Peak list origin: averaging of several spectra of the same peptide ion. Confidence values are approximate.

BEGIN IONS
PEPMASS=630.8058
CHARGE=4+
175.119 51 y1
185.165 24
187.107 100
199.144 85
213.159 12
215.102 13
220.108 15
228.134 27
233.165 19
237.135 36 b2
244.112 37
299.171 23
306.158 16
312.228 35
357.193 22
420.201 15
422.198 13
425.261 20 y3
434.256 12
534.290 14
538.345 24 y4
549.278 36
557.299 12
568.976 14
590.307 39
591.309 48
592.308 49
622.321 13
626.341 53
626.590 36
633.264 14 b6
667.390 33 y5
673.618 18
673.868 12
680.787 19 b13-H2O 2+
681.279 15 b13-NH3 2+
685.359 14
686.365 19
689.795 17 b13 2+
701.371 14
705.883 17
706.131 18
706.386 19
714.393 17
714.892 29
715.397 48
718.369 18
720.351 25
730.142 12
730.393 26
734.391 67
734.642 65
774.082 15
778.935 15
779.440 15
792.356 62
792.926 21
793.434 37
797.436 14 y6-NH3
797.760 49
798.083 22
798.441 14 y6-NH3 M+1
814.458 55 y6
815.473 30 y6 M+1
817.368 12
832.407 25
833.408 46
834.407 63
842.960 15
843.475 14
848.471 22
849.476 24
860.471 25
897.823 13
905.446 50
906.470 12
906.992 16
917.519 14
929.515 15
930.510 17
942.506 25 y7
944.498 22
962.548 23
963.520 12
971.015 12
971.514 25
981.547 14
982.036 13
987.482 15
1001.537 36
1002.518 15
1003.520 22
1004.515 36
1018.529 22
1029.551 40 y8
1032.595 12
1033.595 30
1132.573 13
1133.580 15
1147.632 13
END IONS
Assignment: VHN[Deamidated]SGHWTQN[Deamidated]GASISQFELHLR (firm, 98%)
Mods: deamidation on N3 and deamidation on N10
Formula: C110H162N34O35
Protein match: N5-carboxyaminoimidazole ribonucleotide synthase (purK, P09029)

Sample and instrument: Species sampled: Escherichia coli. Note that fragmentation was by HCD.